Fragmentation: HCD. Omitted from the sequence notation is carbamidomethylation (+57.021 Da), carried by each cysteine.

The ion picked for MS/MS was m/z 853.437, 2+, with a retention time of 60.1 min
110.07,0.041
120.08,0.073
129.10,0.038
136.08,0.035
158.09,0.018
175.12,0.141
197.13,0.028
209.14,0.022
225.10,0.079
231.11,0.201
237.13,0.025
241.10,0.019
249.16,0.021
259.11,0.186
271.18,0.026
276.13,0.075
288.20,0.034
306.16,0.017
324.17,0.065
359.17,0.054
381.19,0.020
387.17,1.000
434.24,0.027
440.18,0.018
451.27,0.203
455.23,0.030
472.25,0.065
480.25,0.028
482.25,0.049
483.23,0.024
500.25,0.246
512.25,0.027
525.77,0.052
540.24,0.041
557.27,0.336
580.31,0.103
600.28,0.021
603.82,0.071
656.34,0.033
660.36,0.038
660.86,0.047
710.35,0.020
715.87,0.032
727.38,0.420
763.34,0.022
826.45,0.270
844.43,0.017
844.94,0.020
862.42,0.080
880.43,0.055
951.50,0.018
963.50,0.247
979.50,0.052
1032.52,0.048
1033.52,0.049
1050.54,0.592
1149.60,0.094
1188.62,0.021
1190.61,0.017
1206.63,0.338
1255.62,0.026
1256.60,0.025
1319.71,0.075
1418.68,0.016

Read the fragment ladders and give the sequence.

The precursor at m/z 853.437 with charge 2+ has a neutral mass of 1704.859 Da.

The y ions, taken from the C-terminus, build up from water plus a proton (19.018):
y1 175.12: +156.10 = R
y2 288.20: +113.08 = L/I
y3 451.27: +163.07 = Y
y4 580.31: +129.04 = E
y5 727.38: +147.07 = F
y6 826.45: +99.07 = V
y7 963.50: +137.05 = H
y8 1050.54: +87.04 = S
y9 1149.60: +99.06 = V
y10 1206.63: +57.03 = G
y11 1319.71: +113.08 = L/I
Delta mass, final y ion to intact peptide (MH+): 386.16 = an open gap

The b ions, taken from the N-terminus, build up from a proton (1.007):
b2 259.11: +258.10 = perhaps E + E
b3 387.17: +128.06 = Q
b4 500.25: +113.08 = L/I
b5 557.27: +57.02 = G
b6 656.34: +99.07 = V
b8 880.43: +224.09 = a gap consistent with H + S
b9 979.50: +99.07 = V
b11 1255.62: +276.12 = a gap consistent with E + F
b12 1418.68: +163.06 = Y
Delta (MH+ - H2O - last b): 269.18 = a gap consistent with L/I + R

What the steps support is [gap 258.10]QLGVSHVFEYLR; they leave the rest open. L is written for L/I.

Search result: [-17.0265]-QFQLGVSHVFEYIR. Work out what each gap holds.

258.10 = [-17.0265]-QF (calculated 258.100)
The whole peptide comes to 1704.862 Da, against 1704.859 measured.

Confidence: 0.99
Matched peaks: 110.07: immonium H; 120.08: immonium F; 136.08: immonium Y; 158.09: y(1)-NH3; 175.12: y(1); 209.14: HV-CO internal; 225.10: SH internal; 231.11: a(2); 237.13: HV internal; 241.10: b(2)-H2O; 259.11: b(2); 271.18: y(2)-NH3; 276.13: FQ internal; 288.20: y(2); 306.16: VSH-H2O internal; 324.17: VSH internal; 359.17: a(3); 381.19: GVSH internal; 387.17: b(3); 434.24: y(3)-NH3; 440.18: FEY internal; 451.27: y(3); 472.25: a(4); 482.25: y(7) 2+; 483.23: b(4)-NH3; 500.25: b(4); 525.77: y(8) 2+; 540.24: b(5)-NH3; 557.27: b(5); 580.31: y(4); 603.82: y(10) 2+; 656.34: b(6); 660.36: y(11) 2+; 660.86: y(11) 2+ iso1; 710.35: y(5)-NH3; 715.87: y(12)-NH3 2+; 727.38: y(5); 826.45: y(6); 844.43: p-H2O 2+; 844.94: p-H2O 2+ iso1; 862.42: b(8)-H2O; 880.43: b(8); 951.50: a(9); 963.50: y(7); 979.50: b(9); 1032.52: y(8)-H2O; 1033.52: y(8)-H2O iso1; 1050.54: y(8); 1149.60: y(9); 1188.62: y(10)-H2O; 1206.63: y(10); 1255.62: b(11); 1319.71: y(11); 1418.68: b(12)